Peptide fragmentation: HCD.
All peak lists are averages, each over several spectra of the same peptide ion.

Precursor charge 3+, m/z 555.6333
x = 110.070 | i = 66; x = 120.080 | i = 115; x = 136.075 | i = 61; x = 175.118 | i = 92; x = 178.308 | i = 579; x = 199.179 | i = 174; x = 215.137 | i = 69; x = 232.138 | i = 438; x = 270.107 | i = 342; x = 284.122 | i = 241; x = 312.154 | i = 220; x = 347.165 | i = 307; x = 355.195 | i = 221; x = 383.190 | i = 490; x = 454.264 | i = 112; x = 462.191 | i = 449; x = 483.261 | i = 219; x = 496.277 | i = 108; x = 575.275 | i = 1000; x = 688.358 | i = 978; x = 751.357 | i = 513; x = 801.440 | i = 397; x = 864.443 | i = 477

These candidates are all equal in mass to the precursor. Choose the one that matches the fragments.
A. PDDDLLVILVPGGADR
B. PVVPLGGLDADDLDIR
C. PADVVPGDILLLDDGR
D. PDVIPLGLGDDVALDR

C

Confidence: high
Fragment assignments: y1 = 175.118; y2 = 232.138; y3 = 347.165; y4 = 462.191; y5 = 575.275; y6 = 688.358; y7 = 801.440; b3 = 284.122; b4 = 383.190; b8 = 751.357; b9 = 864.443; a4 = 355.195; PGD internal = 270.107; PGDIL internal = 496.277